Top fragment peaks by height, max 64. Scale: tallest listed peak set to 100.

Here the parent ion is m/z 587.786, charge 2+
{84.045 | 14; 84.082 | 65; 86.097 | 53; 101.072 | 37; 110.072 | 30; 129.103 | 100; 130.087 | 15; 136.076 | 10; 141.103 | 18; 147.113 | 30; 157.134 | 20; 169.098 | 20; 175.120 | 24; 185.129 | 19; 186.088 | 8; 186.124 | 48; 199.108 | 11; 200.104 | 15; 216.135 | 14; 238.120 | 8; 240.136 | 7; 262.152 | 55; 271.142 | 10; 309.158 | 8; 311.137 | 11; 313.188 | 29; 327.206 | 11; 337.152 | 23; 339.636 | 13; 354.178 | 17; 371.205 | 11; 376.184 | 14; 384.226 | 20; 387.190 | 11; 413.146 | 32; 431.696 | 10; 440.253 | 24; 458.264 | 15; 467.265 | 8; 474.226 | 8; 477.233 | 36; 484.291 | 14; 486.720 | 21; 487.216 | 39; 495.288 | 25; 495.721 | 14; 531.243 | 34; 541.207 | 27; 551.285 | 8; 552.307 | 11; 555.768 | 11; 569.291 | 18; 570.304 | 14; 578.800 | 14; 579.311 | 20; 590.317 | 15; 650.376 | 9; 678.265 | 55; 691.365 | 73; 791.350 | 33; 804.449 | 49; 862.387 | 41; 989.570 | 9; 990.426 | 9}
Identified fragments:
immonium Q-NH3 84.045
immonium L/I 86.097
immonium Q 101.072
immonium H 110.072
a2 157.134
y1 175.120
b2 185.129
y2 262.152
int(AQA) 271.142
b3 313.188
y5++ 339.636
b4 384.226
y3 413.146
y7++ 431.696
y8-H2O++ 486.720
y8-NH3++ 487.216
y9++ 531.243
y4 541.207
y5 678.265
y6 791.350
y7 862.387
Best hit: LAQALHQC[Trioxidation]SR 90%
Modifications: trioxidation on C8
Bonds covered: 9 of 9
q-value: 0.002
Protein match: Receptor-interacting serine/threonine-protein kinase 1 (RIPK1, Q13546)
Position in protein: 649-658
Neutral mass: 1173.557 Da

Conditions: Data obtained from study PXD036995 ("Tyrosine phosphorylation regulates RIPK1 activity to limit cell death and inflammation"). Organism of origin: Homo sapiens. Experimental condition: strain: HEK293T; material: cells; genotype: overexpression of Flag-tagged human RIPK1; treatment: anti-Flag pull-down of Flag-RIPK1; extract: anti-Flag immunoprecipitate, in-gel tryptic digest. Proteolysis: trypsin. Spectra from Orbitrap Fusion, fragmentation method HCD.